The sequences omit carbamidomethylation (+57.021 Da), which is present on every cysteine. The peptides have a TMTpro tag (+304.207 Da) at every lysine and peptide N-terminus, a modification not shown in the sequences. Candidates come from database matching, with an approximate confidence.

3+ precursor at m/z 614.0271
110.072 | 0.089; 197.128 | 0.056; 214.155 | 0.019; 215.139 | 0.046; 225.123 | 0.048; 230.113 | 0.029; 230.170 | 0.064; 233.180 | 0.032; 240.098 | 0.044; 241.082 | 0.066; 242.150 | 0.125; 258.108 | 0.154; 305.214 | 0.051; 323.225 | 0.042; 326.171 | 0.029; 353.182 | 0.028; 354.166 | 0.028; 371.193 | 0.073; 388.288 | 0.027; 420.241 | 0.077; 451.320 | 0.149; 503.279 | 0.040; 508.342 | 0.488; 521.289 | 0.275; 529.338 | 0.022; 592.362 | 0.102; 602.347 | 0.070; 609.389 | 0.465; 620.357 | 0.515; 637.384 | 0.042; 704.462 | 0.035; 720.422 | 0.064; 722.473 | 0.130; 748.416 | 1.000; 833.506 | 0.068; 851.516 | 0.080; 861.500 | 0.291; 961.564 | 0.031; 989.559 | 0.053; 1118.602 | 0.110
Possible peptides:
1. DTVQIQELTGK: 99%
Molecular formula: C68[13C]14H140N16[15N]4O26 | Calculated monoisotopic mass: 1839.0599 Da | Mass error: -0.2 ppm | Protein match: Fibrinogen gamma chain (FGG, A0A9F3QUW8) | Species: Python bivittatus | Order taken from the database: none
Labelled peaks:
- internal LT-H2O, 197.128
- internal QI-CO, 214.155
- internal LT, 215.139
- internal QE-CO, 230.113
- internal QE-H2O, 240.098
- internal QI, 242.150
- internal QE, 258.108
- tag ion, 305.214
- internal IQE-H2O, 353.182
- internal IQE, 371.193
- b1+, 420.241
- y1+, 451.320
- b2-H2O+, 503.279
- y2+, 508.342
- b2+, 521.289
- a3+, 592.362
- b3-H2O+, 602.347
- y3+, 609.389
- b3+, 620.357
- y4-H2O+, 704.462
- a4+, 720.422
- y4+, 722.473
- b4+, 748.416
- y5-H2O+, 833.506
- y5+, 851.516
- b5+, 861.500
- y6-H2O+, 961.564
- b6+, 989.559
- b7+, 1118.602

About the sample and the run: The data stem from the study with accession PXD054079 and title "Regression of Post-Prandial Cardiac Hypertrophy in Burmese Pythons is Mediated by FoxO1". organism=Python bivittatus. Sample conditions: material: heart ventricle tissue; mixed: pooled feeding timepoints (TMT multiplex). Cleaved with trypsin. The mass spectrometer was Q Exactive HF-X. Note that fragments of known charge are reported as if singly charged.